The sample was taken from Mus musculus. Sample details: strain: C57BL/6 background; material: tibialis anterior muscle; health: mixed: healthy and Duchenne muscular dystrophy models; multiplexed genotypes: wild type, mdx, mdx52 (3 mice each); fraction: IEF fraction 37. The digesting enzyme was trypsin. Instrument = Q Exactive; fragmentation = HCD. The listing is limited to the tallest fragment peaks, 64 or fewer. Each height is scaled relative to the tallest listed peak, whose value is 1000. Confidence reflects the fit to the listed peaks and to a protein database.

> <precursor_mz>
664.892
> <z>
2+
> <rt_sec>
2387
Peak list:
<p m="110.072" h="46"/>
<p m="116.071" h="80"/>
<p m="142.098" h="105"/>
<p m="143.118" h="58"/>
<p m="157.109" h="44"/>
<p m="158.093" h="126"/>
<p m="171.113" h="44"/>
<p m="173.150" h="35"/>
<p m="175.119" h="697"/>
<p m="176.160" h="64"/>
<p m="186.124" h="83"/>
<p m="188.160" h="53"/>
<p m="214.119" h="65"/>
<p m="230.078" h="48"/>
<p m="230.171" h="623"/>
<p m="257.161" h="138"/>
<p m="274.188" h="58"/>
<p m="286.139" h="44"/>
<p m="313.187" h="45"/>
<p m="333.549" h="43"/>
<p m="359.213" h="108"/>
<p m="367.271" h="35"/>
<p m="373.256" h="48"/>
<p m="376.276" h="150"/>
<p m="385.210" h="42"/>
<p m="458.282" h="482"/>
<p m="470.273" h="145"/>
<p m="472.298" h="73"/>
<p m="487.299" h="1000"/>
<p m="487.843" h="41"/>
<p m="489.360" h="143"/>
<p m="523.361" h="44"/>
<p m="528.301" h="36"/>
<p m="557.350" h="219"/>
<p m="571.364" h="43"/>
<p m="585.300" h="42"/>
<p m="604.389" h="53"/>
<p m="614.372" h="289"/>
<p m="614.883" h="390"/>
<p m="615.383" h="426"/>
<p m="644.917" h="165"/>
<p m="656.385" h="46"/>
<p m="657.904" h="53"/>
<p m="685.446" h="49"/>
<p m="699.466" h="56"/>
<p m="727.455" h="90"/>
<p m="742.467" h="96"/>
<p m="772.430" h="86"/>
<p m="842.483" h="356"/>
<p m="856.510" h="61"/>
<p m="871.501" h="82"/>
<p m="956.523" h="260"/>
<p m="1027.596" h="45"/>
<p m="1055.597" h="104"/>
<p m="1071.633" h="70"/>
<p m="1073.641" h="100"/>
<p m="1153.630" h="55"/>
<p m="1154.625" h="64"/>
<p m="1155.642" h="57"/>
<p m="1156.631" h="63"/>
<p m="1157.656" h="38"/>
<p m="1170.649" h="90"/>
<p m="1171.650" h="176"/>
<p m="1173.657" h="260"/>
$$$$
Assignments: y1 +R = 175.12 | y2 +V = 274.19 | y3 +V = 373.26 | y4 +N = 487.30 | y7 +GID = 772.43 | y8 +V = 871.50 | b1 +(tmt)-K(succ) = 458.28 | b2 +V = 557.35 | b3 +G = 614.37 | b4 +I = 727.46 | b5 +D = 842.48 | b6 +N = 956.52 | b7 +V = 1055.60 | b7++ = 528.30 | y1-H2O = 157.11 | y1-NH3 = 158.09 | y2-NH3 = 257.16 | y4-NH3 = 470.27 | y5-NH3 = 585.30 | a4 = 699.47 | a7 = 1027.60 | int GI-CO = 143.12 | int GI = 171.11 | int NV-CO = 186.12 | int NV = 214.12 | int DN = 230.08 | int GID = 286.14 | int NVV = 313.19 | int VGID = 385.21 | cleaved tag = 230.17
Possible identities:
1. (tmt)-K(succ)VGIDNVVR: highly likely
Mods: a TMT 6/10/11-plex tag on the N-terminus and succinylation on K1 | Chemical formula: C55[13C]4H102N15[15N]O18 | Calculated mass: 1327.7663 Da | Intensity explained: 62% | Backbone bonds with an ion: 8 of 8 | Protein match: Titin (Ttn, A2ASS6) | Location: 20431-20439 | Taxon: Mus musculus